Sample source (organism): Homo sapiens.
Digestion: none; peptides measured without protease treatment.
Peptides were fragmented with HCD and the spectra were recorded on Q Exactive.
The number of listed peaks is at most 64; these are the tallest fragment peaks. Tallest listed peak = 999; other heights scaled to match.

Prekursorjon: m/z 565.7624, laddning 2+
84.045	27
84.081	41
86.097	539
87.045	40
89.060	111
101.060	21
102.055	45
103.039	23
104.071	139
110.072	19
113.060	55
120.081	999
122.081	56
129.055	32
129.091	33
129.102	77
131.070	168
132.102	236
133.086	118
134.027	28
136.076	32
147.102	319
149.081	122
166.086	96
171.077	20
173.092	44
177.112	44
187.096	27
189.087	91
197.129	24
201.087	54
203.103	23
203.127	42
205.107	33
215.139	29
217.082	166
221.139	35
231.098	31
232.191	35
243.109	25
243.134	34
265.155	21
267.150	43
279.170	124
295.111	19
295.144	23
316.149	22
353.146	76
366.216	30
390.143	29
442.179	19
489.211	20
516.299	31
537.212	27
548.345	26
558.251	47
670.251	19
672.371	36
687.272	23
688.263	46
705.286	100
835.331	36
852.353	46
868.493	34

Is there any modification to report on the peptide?
Yes, the peptide bears oxidation on M6.

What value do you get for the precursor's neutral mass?
By the relation M = (m/z − 1.00728) × 2, M is 1129.510 Da.

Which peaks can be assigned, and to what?
84.05 (imm. E-H2O), 86.10 (imm. L/I), 102.06 (imm. E), 120.08 (imm. F), 132.10 (y1), 189.09 (a2), 217.08 (b2), 243.11 (internal-NQ), 267.15 (internal-FF-CO), 279.17 (y2), 295.11 (internal-M[Oxidation]F), 295.14 (internal-FF), 316.15 (b3), 390.14 (internal-NQM[Oxidation]), 442.18 (internal-M[Oxidation]FF), 489.21 (internal-VNQM[Oxidation]), 537.21 (internal-NQM[Oxidation]F), 558.25 (b5), 687.27 (b6-H2O), 688.26 (b6-NH3), 705.29 (b6), 835.33 (b7-NH3), 852.35 (b7)

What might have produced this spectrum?
SEVNQM[Oxidation]FFL, probability 0.99

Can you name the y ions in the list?
y1 and y2.

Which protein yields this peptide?
Phosphatidylinositol N-acetylglucosaminyltransferase subunit P (PIGP, P57054), residues 141 to 149.

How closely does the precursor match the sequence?
The m/z should be 565.7630 in theory, so the error is -1.0 ppm.